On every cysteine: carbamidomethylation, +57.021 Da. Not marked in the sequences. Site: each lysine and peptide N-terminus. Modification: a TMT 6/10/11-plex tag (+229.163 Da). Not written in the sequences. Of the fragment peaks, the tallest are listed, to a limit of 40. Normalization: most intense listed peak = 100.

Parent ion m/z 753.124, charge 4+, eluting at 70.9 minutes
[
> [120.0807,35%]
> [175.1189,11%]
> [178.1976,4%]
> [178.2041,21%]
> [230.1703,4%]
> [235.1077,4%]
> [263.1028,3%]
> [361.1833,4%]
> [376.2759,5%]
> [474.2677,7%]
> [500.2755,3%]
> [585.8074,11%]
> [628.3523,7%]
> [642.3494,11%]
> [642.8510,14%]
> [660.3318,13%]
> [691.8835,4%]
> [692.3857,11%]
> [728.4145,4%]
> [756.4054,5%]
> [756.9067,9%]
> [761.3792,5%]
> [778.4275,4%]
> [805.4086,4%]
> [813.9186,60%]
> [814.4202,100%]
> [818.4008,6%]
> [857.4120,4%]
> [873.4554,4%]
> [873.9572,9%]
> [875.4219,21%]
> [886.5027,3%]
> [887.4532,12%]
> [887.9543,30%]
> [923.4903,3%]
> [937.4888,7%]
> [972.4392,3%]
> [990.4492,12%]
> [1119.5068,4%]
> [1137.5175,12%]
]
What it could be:
  AQALDRDGNLVEDFVFDGGTGEIADR (prob. 99%)
Calculated monoisotopic mass: 3008.4678 Da
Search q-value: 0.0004
From protein: L-2-hydroxyglutarate dehydrogenase, mitochondrial (L2hgdh, Q91YP0)
Protein positions: 407-432
Stretches of unproven order: A1-D5, R6-D7, G8-N9, G21-E22, A24-D25
Peak identities: 175.1189 (y1), 361.1833 (y3), 474.2677 (y4), 660.3318 (y6), 761.3792 (y7), 818.4008 (y8), 875.4219 (y9), 990.4492 (y10), 1137.5175 (y11), 728.4145 (b5), 500.2755 (b7²⁺), 585.8074 (b9²⁺), 642.3494 (b10²⁺), 691.8835 (b11²⁺), 756.4054 (b12²⁺), 813.9186 (b13²⁺), 887.4532 (b14²⁺), 857.4120 (y9-H2O), 972.4392 (y10-H2O), 1119.5068 (y11-H2O), 805.4086 (b13-NH3²⁺), 235.1077 (int DF-CO), 263.1028 (int DF), 120.0807 (immonium F), 230.1703 (tag ion), 642.8510 (b10²⁺ 13C), 756.9067 (b12²⁺ 13C), 814.4202 (b13²⁺ 13C)

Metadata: The sample was obtained from Mus musculus. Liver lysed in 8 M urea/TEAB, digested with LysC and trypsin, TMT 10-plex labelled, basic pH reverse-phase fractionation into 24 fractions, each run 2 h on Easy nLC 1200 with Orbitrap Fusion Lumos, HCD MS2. Experimental condition: run type: fraction series; material: liver; genotype: Hlcs floxed; time: 24 h fasted; tmt mix: eGFP-injected control and iCre-injected Hlcs liver knockout; fraction: 19. Protein cleavage by trypsin. Instrument = Orbitrap Fusion Lumos; fragmentation = HCD.